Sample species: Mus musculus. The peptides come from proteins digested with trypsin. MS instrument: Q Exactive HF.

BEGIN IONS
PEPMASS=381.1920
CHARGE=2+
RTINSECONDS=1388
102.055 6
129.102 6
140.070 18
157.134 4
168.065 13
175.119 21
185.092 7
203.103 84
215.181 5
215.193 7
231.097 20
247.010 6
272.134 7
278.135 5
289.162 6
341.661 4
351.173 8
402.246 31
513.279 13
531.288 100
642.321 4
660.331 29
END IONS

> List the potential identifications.
TETTPGR, probability 90%

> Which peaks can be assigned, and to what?
531.288 (y5), 203.103 (a2), 660.331 (y6), 175.119 (y1), 231.097 (b2), 513.279 (y5-18), 102.055 (imm E), 642.321 (y6-18)